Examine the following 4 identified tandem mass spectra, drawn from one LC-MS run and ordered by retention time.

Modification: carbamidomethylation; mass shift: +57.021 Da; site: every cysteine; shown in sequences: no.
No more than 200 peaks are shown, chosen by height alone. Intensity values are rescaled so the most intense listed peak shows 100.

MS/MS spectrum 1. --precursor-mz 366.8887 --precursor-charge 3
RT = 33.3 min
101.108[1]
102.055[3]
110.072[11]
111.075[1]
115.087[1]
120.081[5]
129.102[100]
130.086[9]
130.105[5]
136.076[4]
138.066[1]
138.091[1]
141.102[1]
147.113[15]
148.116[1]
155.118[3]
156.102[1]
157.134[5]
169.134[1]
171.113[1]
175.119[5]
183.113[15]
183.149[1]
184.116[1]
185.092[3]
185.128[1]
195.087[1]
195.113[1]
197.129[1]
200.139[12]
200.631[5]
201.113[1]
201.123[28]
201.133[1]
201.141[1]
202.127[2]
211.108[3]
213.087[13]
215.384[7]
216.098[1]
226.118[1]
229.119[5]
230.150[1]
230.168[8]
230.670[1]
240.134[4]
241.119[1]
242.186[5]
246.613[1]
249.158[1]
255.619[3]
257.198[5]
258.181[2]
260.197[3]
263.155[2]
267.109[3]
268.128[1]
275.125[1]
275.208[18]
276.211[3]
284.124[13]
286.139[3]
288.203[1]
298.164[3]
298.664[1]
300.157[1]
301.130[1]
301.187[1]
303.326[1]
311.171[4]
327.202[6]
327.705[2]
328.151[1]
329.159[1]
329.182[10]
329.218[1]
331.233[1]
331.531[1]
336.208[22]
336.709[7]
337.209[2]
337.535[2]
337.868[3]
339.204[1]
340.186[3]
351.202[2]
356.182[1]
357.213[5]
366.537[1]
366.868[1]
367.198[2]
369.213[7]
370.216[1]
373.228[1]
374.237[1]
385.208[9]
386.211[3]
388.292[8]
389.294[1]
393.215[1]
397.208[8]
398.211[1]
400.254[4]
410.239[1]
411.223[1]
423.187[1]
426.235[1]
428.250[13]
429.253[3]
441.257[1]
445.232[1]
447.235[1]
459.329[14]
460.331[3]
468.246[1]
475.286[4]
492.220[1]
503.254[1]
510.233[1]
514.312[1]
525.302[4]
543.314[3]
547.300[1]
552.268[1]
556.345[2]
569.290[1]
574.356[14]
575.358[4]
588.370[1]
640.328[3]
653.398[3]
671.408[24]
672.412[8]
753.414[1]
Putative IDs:
1) AKEVPDAIKK | 99%
Modifications: none
Theoretical neutral mass: 1097.6445 Da
Cleavages seen: 9 of 9
Precursor neutral mass: 1097.644 Da
Explained peaks: 147.11 is y1; 275.21 is y2; 388.29 is y3; 459.33 is y4; 230.17 is y4^2; 574.36 is y5; 671.41 is y6; 336.21 is y6^2; 514.31 is y9^2; 200.14 is b2; 329.18 is b3; 428.25 is b4; 525.30 is b5; 263.16 is b5^2; 640.33 is b6; 129.10 is y1-H2O; 130.09 is y1-NH3; 257.20 is y2-H2O; 258.18 is y2-NH3; 556.35 is y5-H2O; 653.40 is y6-H2O; 327.20 is y6-H2O^2; 441.26 is y8-H2O^2; 183.11 is b2-NH3; 311.17 is b3-H2O; 410.24 is b4-H2O; 411.22 is b4-NH3; 301.19 is a3; 400.25 is a4; 157.13 is internal-AI-CO; 169.13 is internal-VP-CO; 185.09 is internal-PD-CO; 185.13 is internal-AI; 197.13 is internal-VP; 201.12 is internal-EV-CO; 211.11 is internal-EV-H2O; 213.09 is internal-PD; 229.12 is internal-EV; 242.19 is internal-IK; 284.12 is internal-PDA; 300.16 is internal-DAI; 339.20 is internal-KEV-H2O; 357.21 is internal-KEV; 397.21 is internal-PDAI; 101.11 is Imm-K; 102.06 is Imm-E; 130.11 is y1-H2O 13C; 148.12 is y1 13C; 184.12 is b2-NH3 13C; 202.13 is internal-EV-CO 13C; 230.67 is y4^2 13C; 276.21 is y2 13C; 327.71 is y6-H2O^2 13C; 336.71 is y6^2 13C; 337.21 is y6^2 13C2; 389.29 is y3 13C; 398.21 is internal-PDAI 13C; 429.25 is b4 13C; 460.33 is y4 13C; 575.36 is y5 13C; 672.41 is y6 13C

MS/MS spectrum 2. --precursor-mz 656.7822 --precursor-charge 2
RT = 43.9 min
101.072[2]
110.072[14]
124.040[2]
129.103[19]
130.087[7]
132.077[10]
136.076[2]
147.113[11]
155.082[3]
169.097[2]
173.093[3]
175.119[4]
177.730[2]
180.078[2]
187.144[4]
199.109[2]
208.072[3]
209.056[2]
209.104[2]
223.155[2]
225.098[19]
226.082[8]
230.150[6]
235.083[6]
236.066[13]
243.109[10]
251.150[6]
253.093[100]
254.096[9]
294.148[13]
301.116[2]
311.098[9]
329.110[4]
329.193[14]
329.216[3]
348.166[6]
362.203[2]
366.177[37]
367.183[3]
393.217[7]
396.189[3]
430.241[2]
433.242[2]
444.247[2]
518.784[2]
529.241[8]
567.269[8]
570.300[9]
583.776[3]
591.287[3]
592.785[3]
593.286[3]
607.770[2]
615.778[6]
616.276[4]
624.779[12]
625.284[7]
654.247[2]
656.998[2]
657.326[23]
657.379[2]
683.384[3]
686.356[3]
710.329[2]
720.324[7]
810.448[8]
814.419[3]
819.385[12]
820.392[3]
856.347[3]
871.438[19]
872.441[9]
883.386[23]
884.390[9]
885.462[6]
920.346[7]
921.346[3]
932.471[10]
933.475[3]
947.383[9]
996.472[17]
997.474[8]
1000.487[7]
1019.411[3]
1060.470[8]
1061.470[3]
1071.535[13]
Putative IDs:
1) DHLYEM(ox)DVM(ox)K | 99%
Modifications: oxidation on M6 and oxidation on M9
Theoretical neutral mass: 1311.5475 Da
Cleavages seen: 6 of 9
Precursor neutral mass: 1311.550 Da
Explained peaks: 147.11 is y1; 294.15 is y2; 393.22 is y3; 947.38 is y7; 1060.47 is y8; 253.09 is b2; 366.18 is b3; 529.24 is b4; 920.35 is b7; 1019.41 is b8; 129.10 is y1-H2O; 130.09 is y1-NH3; 230.15 is y2-CH4SO; 329.22 is y3-CH4SO; 444.25 is y4-CH4SO; 720.32 is y6-CH4SO; 883.39 is y7-CH4SO; 996.47 is y8-CH4SO; 235.08 is b2-H2O; 348.17 is b3-H2O; 856.35 is b7-CH4SO; 225.10 is a2; 624.78 is p-CH4SO^2; 223.16 is internal-HL-CO; 251.15 is internal-HL; 110.07 is Imm-H; 136.08 is Imm-Y; 254.10 is b2 13C; 367.18 is b3 13C; 625.28 is p-CH4SO^2 13C; 884.39 is y7-CH4SO 13C; 921.35 is b7 13C; 997.47 is y8-CH4SO 13C; 1061.47 is y8 13C

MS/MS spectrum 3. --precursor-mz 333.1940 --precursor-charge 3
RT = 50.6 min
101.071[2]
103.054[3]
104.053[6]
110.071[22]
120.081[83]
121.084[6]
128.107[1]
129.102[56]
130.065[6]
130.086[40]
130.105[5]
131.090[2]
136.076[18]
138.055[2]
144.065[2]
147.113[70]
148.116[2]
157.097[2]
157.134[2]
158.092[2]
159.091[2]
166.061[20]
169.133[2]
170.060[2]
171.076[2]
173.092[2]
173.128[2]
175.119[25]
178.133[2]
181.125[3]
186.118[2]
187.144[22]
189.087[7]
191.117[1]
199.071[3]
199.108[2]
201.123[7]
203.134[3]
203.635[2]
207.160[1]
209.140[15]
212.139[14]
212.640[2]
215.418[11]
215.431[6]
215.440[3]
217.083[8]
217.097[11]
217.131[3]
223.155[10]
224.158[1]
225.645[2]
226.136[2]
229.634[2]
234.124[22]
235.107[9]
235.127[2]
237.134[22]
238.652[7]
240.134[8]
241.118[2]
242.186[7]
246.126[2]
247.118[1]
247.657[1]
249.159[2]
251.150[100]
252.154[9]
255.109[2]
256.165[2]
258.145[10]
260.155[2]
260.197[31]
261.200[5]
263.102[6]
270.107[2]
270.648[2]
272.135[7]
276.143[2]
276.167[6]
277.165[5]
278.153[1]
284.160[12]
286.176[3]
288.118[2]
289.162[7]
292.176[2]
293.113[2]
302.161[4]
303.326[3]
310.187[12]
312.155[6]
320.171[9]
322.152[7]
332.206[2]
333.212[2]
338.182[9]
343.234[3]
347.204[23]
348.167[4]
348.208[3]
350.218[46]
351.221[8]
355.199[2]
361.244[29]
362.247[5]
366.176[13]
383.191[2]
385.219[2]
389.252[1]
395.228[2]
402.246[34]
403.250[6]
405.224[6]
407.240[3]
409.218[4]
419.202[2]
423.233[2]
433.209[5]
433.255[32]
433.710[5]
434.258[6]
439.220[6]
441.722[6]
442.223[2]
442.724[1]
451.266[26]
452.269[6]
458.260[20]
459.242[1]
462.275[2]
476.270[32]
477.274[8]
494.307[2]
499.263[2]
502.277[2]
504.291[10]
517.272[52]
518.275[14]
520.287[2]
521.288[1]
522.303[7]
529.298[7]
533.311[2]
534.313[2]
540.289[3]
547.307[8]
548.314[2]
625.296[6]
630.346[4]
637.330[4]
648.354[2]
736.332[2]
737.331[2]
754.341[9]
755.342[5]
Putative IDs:
1) IHVTADTLK | 99%
Modifications: none
Theoretical neutral mass: 996.5604 Da
Cleavages seen: 7 of 8
Precursor neutral mass: 996.560 Da
Explained peaks: 147.11 is y1; 260.20 is y2; 361.24 is y3; 181.13 is y3^2; 476.27 is y4; 547.31 is y5; 648.35 is y6; 251.15 is b2; 350.22 is b3; 451.27 is b4; 226.14 is b4^2; 522.30 is b5; 637.33 is b6; 129.10 is y1-H2O; 130.09 is y1-NH3; 242.19 is y2-H2O; 343.23 is y3-H2O; 458.26 is y4-H2O; 459.24 is y4-NH3; 229.63 is y4-H2O^2; 529.30 is y5-H2O; 630.35 is y6-H2O; 433.26 is b4-H2O; 217.13 is b4-H2O^2; 504.29 is b5-H2O; 223.16 is a2; 494.31 is a5; 173.09 is internal-TA; 173.13 is internal-VT-CO; 189.09 is internal-DT-CO; 199.07 is internal-DT-H2O; 201.12 is internal-VT; 209.14 is internal-HV-CO; 217.08 is internal-DT; 237.13 is internal-HV; 270.11 is internal-TAD-H2O; 288.12 is internal-TAD; 320.17 is internal-HVT-H2O; 338.18 is internal-HVT; 409.22 is internal-HVTA; 110.07 is Imm-H; 130.11 is y1-H2O 13C; 131.09 is y1-NH3 13C; 148.12 is y1 13C; 224.16 is a2 13C; 252.15 is b2 13C; 261.20 is y2 13C; 351.22 is b3 13C; 362.25 is y3 13C; 434.26 is b4-H2O 13C; 452.27 is b4 13C; 477.27 is y4 13C; 548.31 is y5 13C

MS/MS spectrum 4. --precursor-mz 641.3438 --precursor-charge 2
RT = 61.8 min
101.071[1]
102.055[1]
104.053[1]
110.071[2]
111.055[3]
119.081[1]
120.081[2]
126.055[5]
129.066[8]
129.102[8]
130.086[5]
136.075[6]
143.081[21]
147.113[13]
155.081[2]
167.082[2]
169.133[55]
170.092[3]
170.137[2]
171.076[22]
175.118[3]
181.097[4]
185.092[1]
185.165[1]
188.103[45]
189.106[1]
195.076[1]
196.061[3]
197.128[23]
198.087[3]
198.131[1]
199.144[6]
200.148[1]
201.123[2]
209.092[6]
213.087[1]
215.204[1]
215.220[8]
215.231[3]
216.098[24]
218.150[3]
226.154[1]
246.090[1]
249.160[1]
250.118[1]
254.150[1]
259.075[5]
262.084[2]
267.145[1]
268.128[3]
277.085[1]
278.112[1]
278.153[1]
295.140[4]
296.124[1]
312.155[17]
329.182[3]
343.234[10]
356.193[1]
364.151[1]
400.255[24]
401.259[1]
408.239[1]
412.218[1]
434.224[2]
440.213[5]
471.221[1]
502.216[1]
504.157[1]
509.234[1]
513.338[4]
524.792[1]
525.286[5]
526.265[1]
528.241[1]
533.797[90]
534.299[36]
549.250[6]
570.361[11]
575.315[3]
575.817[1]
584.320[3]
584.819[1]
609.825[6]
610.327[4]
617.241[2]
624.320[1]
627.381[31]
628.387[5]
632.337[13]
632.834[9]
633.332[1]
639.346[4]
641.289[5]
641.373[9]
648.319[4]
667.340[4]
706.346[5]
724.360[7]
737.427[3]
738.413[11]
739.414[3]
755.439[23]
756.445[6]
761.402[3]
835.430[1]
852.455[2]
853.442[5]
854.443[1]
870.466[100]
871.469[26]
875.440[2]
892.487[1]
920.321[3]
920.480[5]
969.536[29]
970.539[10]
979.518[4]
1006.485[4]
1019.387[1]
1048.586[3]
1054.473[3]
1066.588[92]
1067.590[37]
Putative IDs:
1) NTPVNEGGLGPVK | 99%
Modifications: none
Theoretical neutral mass: 1280.6725 Da
Cleavages seen: 11 of 12
Precursor neutral mass: 1280.673 Da
Explained peaks: 147.11 is y1; 343.23 is y3; 400.26 is y4; 513.34 is y5; 570.36 is y6; 627.38 is y7; 870.47 is y9; 969.54 is y10; 1066.59 is y11; 533.80 is y11^2; 584.32 is y12^2; 216.10 is b2; 412.22 is b4; 526.27 is b5; 129.10 is y1-H2O; 130.09 is y1-NH3; 738.41 is y8-H2O; 852.46 is y9-H2O; 853.44 is y9-NH3; 1048.59 is y11-H2O; 524.79 is y11-H2O^2; 525.29 is y11-NH3^2; 575.32 is y12-H2O^2; 198.09 is b2-H2O; 295.14 is b3-H2O; 296.12 is b3-NH3; 509.23 is b5-NH3; 188.10 is a2; 632.34 is p-H2O^2; 155.08 is internal-GP; 169.13 is internal-PV-CO; 197.13 is internal-PV; 254.15 is internal-GPV; 440.21 is internal-PVNE; 102.06 is Imm-E; 170.14 is internal-PV-CO 13C; 189.11 is a2 13C; 198.13 is internal-PV 13C; 401.26 is y4 13C; 534.30 is y11^2 13C; 575.82 is y12-H2O^2 13C; 584.82 is y12^2 13C; 628.39 is y7 13C; 632.83 is p-H2O^2 13C; 633.33 is p-H2O^2 13C2; 739.41 is y8-H2O 13C; 854.44 is y9-NH3 13C; 871.47 is y9 13C; 970.54 is y10 13C; 1067.59 is y11 13C

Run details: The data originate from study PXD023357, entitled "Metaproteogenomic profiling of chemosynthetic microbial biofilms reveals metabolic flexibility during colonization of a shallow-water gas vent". Recorded for this sample: organism: microbial mat metagenome (Epsilon- and Gammaproteobacteria); material: filamentous microbial biofilm; setting: shallow-water marine gas vent, about 3 m depth; extract: total protein, Laemmli buffer and urea, in-gel trypsin digest; method: label-free nanoLC-MS/MS, C18, Q Exactive HF, data-dependent acquisition. The peptides result from digestion with trypsin.